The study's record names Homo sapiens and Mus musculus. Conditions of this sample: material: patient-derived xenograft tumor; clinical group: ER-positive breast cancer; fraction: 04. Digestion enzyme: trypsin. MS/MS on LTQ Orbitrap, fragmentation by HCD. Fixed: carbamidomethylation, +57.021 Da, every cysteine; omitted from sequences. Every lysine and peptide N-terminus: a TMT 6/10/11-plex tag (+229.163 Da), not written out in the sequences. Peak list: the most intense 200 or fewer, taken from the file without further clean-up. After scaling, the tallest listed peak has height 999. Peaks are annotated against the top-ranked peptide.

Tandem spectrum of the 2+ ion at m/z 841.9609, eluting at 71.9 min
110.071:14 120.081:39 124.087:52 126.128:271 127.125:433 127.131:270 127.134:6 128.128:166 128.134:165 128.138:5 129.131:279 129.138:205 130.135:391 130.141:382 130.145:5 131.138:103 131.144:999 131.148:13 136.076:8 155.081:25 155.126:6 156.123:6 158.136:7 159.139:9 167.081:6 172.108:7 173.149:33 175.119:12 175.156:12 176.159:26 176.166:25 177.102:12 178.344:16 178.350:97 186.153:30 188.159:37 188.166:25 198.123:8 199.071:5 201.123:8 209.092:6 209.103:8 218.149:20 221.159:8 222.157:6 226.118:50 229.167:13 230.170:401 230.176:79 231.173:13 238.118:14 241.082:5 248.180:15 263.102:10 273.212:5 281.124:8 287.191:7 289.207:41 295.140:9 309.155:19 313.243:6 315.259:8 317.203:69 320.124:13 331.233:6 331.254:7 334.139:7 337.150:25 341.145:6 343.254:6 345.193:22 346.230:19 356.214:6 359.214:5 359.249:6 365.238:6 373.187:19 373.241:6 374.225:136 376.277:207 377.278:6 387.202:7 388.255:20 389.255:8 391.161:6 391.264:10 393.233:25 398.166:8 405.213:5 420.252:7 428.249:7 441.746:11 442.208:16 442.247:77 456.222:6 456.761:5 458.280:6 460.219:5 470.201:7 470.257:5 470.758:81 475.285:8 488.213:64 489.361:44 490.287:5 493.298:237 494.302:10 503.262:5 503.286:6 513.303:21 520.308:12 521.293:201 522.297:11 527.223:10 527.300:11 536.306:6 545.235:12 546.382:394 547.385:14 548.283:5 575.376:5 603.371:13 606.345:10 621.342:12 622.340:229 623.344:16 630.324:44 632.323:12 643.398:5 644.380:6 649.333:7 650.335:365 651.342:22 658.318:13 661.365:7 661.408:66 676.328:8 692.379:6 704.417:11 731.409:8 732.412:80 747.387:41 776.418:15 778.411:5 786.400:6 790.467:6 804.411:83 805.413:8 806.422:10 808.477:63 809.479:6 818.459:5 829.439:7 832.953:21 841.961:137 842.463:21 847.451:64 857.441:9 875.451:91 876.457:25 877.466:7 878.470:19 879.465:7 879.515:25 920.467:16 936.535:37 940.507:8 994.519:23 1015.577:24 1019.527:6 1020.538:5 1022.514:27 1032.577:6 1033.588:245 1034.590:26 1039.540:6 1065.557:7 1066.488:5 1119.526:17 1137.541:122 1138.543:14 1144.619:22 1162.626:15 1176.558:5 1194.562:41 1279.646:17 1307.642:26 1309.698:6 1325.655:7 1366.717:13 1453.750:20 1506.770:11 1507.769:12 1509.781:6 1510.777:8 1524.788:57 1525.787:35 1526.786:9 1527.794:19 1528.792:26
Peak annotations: 120.081 (imm(F)), 126.128 (tag reporter), 127.125 (tag reporter), 127.131 (tag reporter), 127.134 (tag reporter), 128.128 (tag reporter), 128.134 (tag reporter), 128.138 (tag reporter), 129.131 (tag reporter), 129.138 (tag reporter), 130.135 (tag reporter), 130.141 (tag reporter), 130.145 (tag reporter), 131.138 (tag reporter), 131.144 (tag reporter), 131.148 (tag reporter), 155.081 (int PG), 226.118 (int PGA), 230.170 (whole tag), 231.173 (whole tag isotope), 263.102 (int FD), 289.207 (a1), 317.203 (b1), 320.124 (int FDG), 334.139 (int GFE), 346.230 (a2), 356.214 (b2-H2O), 359.249 (y1-NH3), 373.187 (int PGAF), 374.225 (b2), 376.277 (y1), 377.278 (y1 isotope), 391.161 (int GAFD), 488.213 (int PGAFD), 489.361 (y2), 493.298 (a3), 494.302 (a3 isotope), 503.286 (b3-H2O), 521.293 (b3), 522.297 (b3 isotope), 545.235 (int PGAFDG), 546.382 (y3), 547.385 (y3 isotope), 622.340 (a4), 623.344 (a4 isotope), 632.323 (b4-H2O), 643.398 (y4-H2O), 644.380 (y4-NH3), 650.335 (b4), 651.342 (b4 isotope), 661.408 (y4), 747.387 (b5), 776.418 (a6), 786.400 (b6-H2O), 790.467 (y5-H2O), 804.411 (b6), 805.413 (b6 isotope), 808.477 (y5), 809.479 (y5 isotope), 832.953 (p-H2O++), 841.961 (p++), 842.463 (p++ isotope), 847.451 (a7), 857.441 (b7-H2O), 875.451 (b7), 876.457 (b7 isotope), 877.466 (b7 2nd isotope), 879.515 (y6), 936.535 (y7), 994.519 (a8), 1015.577 (y8-H2O), 1022.514 (b8), 1033.588 (y8), 1034.590 (y8 isotope), 1119.526 (b9-H2O), 1137.541 (b9), 1138.543 (b9 isotope), 1144.619 (y9-H2O), 1162.626 (y9), 1176.558 (b10-H2O), 1194.562 (b10), 1279.646 (a11), 1307.642 (b11), 1309.698 (y10), 1366.717 (y11)
Suggested sequence: SGFEPGAFDGLK
How sure: firm, 99%
Formula: C72[13C]8H121N15[15N]2O22
Calculated monoisotopic mass: 1681.9081 Da
Intensity explained: 82%
Cleavages seen: 11 of 11
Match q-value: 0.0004
Measured neutral mass: 1681.907 Da
Cleavage: one end was not made by the enzyme
Order not shown by the fragments: none